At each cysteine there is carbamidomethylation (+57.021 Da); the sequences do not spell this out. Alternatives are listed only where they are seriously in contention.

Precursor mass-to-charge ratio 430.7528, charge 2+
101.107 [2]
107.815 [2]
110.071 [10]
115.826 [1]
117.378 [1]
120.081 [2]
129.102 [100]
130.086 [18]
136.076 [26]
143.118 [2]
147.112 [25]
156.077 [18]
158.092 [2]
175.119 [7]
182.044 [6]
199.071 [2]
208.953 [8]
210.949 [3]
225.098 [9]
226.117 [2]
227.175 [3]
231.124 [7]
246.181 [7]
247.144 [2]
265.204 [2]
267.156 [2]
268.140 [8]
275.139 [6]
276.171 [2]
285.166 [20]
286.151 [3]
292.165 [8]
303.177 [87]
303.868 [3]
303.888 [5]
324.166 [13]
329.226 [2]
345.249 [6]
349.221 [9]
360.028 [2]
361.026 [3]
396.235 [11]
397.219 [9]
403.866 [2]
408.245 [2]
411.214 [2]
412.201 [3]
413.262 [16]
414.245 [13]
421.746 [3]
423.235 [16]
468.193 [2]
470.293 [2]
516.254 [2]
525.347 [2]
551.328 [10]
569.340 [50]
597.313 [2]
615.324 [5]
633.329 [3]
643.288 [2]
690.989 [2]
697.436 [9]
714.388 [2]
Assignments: 101.107: immonium K, 110.071: immonium H, 129.102: y_1-H2O, 130.086: y_1-NH3, 136.076: immonium Y, 147.112: y_1, 246.181: y_2, 275.139: b_2-NH3, 276.171: y_5-H2O^2+, 292.165: b_2, 324.166: HSV internal, 345.249: y_3, 349.221: y_6^2+, 411.214: b_3-H2O, 412.201: b_3-NH3, 421.746: prec-H2O^2+, 423.235: HSVV internal, 516.254: b_4, 551.328: y_5-H2O, 569.340: y_5, 597.313: b_5-H2O, 615.324: b_5, 697.436: y_6, 714.388: b_6
Assignment: YKHSVVK, 0.99
Theoretical neutral mass: 859.4916 Da
Cleavages seen: 5 of 6
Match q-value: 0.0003
From protein: Complement C5 (C5, P01031)
Position in protein: 690-696
Taxon: Homo sapiens

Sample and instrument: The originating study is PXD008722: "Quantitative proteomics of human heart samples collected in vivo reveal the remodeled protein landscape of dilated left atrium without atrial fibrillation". Species: Homo sapiens. Sample details: material: right atrium biopsy; clinical group: mitral valve regurgitation; fraction: 9. Enzyme used for proteolysis: trypsin. Setup: Q Exactive, HCD.